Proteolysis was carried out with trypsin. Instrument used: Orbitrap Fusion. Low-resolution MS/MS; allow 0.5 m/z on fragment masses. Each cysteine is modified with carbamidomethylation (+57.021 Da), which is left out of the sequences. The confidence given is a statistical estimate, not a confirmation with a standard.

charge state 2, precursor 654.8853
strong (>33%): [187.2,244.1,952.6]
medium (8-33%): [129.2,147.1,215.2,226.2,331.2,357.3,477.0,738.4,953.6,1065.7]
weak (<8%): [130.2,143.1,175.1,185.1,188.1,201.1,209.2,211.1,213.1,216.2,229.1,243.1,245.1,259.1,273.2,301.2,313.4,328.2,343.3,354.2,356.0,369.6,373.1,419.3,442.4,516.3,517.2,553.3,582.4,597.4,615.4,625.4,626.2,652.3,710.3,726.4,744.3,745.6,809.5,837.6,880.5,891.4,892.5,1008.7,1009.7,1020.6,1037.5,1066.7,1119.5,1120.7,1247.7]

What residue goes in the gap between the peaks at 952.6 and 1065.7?
The gap is 113.1, which matches leucine or isoleucine (L/I), residue mass 113.1.

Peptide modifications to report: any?
None to report.

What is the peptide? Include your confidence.
SGRPGAVLVDIPK
Confidence in the match: high, 99%

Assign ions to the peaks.
y1 +K at 147.1, y2 +P at 244.1, y3 +I at 357.3, y10 at 1008.7, b3 +SGR at 301.2, b7 at 625.4, b8 +L at 738.4, b10 +VD at 952.6, b10++ at 477.0, b11 +I at 1065.7, y1-H2O at 129.2, y2-H2O at 226.2, a3 at 273.2, a7 at 597.4, a9 at 809.5, b7 isotope at 626.2, b10 isotope at 953.6, b11 isotope at 1066.7